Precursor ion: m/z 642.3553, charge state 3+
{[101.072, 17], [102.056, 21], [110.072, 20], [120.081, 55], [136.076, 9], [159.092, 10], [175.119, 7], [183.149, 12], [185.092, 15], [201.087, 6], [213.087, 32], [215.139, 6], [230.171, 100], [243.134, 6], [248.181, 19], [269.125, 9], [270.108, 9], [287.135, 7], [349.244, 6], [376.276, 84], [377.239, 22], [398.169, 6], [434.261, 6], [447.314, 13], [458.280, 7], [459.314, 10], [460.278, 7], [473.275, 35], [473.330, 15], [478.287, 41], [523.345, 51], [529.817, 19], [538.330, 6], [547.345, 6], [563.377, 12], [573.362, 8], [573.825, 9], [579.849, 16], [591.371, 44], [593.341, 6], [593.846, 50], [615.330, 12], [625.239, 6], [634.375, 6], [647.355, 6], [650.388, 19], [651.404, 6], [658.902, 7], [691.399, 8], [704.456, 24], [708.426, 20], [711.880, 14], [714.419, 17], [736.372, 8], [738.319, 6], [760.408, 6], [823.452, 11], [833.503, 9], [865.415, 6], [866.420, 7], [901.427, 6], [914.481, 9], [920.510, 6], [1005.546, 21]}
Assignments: y1 (376.276); y2 (523.345); y3 (651.404); y4 (708.426); y5 (823.452); y6 (920.510); b1 (377.239); b2 (478.287); b3 (591.371); b4 (704.456); b5 (833.503); b7 (1005.546); y3-NH3 (634.375); y4-NH3 (691.399); b2-H2O (460.278); b3-H2O (573.362); a1 (349.244); a3 (563.377); DP-CO internal (185.092); DP internal (213.087); TI internal (215.139); LE internal (243.134); GDP internal (270.108); PDGQ internal (398.169); imm(Q) (101.072); imm(E) (102.056); imm(F) (120.081); intact tag (230.171)
Possible identities:
* (tmt)-FTILEGDPDGQFK(tmt) (0.99)
Theoretical neutral mass: 1924.0348 Da
Precursor error: +4.8 ppm
Source protein: Cadherin-15 (Cdh15, P33146)
Species: Mus musculus
Neutral mass: 1924.044 Da
Residues the ladder does not order: G6-D7

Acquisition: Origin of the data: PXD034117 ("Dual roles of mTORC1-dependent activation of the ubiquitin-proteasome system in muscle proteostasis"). Sample origin: Mus musculus. Conditions of this sample: material: skeletal muscle. Peptides were produced with trypsin as the protease. MS instrument: Q Exactive HF.